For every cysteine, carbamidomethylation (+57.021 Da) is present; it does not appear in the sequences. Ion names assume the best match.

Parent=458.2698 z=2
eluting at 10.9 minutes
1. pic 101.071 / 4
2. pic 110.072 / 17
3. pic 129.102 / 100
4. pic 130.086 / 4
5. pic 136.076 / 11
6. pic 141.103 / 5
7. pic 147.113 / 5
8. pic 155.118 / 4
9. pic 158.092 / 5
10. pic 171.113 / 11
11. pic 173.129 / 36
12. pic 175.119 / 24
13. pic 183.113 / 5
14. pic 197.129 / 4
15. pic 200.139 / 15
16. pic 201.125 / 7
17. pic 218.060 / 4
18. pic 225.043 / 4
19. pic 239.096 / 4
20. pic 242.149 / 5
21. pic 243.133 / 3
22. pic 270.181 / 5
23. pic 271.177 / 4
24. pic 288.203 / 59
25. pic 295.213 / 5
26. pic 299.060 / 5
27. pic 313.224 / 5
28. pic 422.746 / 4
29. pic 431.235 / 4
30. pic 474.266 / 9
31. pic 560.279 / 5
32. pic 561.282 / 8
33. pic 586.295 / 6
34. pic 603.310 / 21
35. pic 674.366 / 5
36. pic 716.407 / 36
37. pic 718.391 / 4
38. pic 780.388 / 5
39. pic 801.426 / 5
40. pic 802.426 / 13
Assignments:
175.119,y1+
288.203,y2+
474.266,y4+
603.310,y5+
422.746,y7++
200.139,b2+
313.224,b3+
158.092,y1-NH3+
271.177,y2-NH3+
183.113,b2-NH3+
295.213,b3-H2O+
Interpretation: AKLEADLR, secure, 99%
PTMs: none
Chemical formula: C39H70N12O13
Theoretical neutral mass: 914.5185 Da
Mass error: +7.1 ppm
Matched intensity: 32%
Bond coverage: 6 of 7
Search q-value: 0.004
Neutral mass: 914.525 Da
Residues whose order the peaks leave open: A5-D6
Likely co-fragmented peptide: LGALEQQR, 2+, precursor 457.76. Ions: b2+ 171.113, b3+ 242.149, y3+ 431.235, y4+ 560.279, y7+ 801.426

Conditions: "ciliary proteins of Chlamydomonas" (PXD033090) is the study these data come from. Organism of origin: Chlamydomonas reinhardtii. The digesting enzyme was trypsin. Run on Q Exactive HF, fragmented with HCD.